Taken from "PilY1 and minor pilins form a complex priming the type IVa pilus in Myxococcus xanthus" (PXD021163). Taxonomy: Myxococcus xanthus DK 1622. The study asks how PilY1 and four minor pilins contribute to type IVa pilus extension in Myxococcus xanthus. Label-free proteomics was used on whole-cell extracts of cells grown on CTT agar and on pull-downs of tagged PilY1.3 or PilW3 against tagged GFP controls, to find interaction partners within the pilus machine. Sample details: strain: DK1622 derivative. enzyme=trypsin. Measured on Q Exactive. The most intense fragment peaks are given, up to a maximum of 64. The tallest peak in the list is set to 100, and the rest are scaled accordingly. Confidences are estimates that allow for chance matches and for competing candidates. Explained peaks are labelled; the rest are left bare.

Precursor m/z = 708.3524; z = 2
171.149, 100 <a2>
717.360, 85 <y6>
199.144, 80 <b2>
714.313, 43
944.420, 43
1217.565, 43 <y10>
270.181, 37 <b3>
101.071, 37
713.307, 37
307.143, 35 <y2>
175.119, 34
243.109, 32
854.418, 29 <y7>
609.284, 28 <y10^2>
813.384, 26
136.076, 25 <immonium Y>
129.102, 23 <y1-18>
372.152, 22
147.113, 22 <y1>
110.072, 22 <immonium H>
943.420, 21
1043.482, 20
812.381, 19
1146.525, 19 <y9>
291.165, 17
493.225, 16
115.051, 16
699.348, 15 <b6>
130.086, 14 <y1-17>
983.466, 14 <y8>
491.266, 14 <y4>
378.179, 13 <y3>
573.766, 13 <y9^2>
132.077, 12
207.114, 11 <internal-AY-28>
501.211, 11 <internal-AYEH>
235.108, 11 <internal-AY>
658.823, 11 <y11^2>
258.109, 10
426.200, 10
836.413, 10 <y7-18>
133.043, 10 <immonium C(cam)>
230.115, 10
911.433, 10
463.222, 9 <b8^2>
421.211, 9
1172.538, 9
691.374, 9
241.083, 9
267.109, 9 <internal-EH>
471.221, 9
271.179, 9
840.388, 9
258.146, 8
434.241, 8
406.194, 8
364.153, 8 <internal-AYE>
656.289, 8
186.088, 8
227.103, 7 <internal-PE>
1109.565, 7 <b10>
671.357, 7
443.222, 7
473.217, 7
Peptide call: VVAYEHPELAC(+57.02)K
Estimated confidence: firm
Not ruled out: none found
Mods: carbamidomethylation on C11
Chemical formula: C63H98N16O19S
Theoretical neutral mass: 1414.6915 Da
Precursor mass error: -0.9 ppm
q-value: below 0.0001
Protein match: Polyketide synthase type I (MXAN_4300, Q1D4E8)
Taxon: Myxococcus xanthus
Measured neutral mass: 1414.690 Da
Probably mixed in: GGQEVMVGYSDSGK [z=2] - 115.051 -> b2 | 243.109 -> b3 | 291.165 -> y3 | 372.152 -> b4 | 406.194 -> y4 | 471.221 -> b5 | 493.225 -> y5 | 656.289 -> y6 | 713.307 -> y7 | 812.381 -> y8 | 943.420 -> y9